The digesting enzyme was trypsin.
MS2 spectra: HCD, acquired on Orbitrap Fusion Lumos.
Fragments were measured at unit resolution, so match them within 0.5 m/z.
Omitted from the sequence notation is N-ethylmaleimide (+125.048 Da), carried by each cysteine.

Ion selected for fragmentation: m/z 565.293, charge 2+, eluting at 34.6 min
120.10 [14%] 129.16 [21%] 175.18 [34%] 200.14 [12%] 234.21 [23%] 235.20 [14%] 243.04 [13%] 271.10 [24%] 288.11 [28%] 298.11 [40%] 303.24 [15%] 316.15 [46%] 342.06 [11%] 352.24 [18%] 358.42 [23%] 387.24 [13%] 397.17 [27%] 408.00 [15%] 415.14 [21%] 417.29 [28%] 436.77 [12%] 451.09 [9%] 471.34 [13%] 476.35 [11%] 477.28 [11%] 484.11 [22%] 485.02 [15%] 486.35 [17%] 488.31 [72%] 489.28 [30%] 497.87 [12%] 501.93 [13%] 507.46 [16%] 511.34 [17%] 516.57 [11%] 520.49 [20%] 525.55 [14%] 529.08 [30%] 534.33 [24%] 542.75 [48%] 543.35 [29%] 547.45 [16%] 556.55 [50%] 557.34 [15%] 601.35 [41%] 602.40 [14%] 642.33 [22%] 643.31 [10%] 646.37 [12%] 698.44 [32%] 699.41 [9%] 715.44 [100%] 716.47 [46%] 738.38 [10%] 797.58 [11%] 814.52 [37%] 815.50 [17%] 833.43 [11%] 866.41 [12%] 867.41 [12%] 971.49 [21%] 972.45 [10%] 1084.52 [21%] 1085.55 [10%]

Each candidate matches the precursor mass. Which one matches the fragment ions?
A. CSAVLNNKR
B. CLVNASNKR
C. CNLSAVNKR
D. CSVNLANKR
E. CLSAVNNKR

D, namely CSVNLANKR. A count of matched b and y ions gives 9 for A, 6 for B, 6 for C, 14 for D and 6 for E.

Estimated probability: 0.99
Identified fragments:
- y6, 715.44
- y4, 488.31
- precursor-H2O++, 556.55
- y6 iso1, 716.47
- b2, 316.15
- y5, 601.35
- b2-H2O, 298.11
- y7, 814.52
- y1, 175.18
- y6-NH3, 698.44
- b4, 529.08
- y4 iso1, 489.28
- a2, 288.11
- y3, 417.29
- b3-H2O, 397.17
- y6++, 358.42
- b5, 642.33
- b3, 415.14
- y7 iso1, 815.50
- y2, 303.24
- y7++, 408.00
- y5 iso1, 602.40
- a3, 387.24
- b5 iso1, 643.31
- y6-NH3 iso1, 699.41